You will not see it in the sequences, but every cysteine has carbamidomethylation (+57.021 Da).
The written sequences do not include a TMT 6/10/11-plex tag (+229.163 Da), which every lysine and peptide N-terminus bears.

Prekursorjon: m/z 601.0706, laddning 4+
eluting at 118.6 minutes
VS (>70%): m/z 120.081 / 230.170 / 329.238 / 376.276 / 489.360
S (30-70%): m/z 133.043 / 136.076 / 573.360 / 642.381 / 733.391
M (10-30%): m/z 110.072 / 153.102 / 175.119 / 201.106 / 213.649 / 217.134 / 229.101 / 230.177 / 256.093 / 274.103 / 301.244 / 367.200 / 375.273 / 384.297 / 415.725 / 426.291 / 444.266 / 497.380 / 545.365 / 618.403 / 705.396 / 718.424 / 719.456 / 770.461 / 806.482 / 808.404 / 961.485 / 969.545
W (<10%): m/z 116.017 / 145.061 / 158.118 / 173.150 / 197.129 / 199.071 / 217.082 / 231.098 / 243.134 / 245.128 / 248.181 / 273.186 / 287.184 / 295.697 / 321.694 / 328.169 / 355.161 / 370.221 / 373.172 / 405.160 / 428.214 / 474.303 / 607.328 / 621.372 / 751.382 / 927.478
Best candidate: VPFCPMVGSEVYSTEIK
Match confidence: 99%
Molecular formula: C103[13C]8H175N21[15N]2O31S2
Calculated mass: 2400.2475 Da
Share of listed intensity explained: 71%
Bonds covered: 11 of 16
Protein's organism: Homo sapiens
Stretches of unproven order: P5-M6, V7-V11
Peak labels: 120.081 immonium F, 133.043 immonium C(cam), 136.076 immonium Y, 145.061 internal-GS, 199.071 internal-SE-H2O, 201.106 internal-PM-CO, 217.082 internal-SE, 217.134 internal-PF-CO, 229.101 internal-PM, 230.170 intact tag, 231.098 internal-TE, 243.134 internal-EI, 245.128 internal-PF, 256.093 internal-GSE-H2O, 274.103 internal-GSE, 301.244 a1, 328.169 internal-PMV, 329.238 b1, 373.172 internal-VGSE, 376.276 y1, 405.160 internal-PFC, 426.291 b2, 489.360 y2, 545.365 a3, 573.360 b3, 618.403 y3, 705.396 a4, 719.456 y4, 733.391 b4, 806.482 y5, 961.485 b6, 969.545 y6

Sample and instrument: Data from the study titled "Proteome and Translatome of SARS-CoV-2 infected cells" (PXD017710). Origin (species): Homo sapiens. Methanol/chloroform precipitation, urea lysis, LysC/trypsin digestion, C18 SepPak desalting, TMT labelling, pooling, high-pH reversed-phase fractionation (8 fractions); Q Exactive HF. Conditions of this sample: run type: fraction series; material: cells; fraction: 6. Proteolysis: trypsin. Setup: Q Exactive HF, HCD.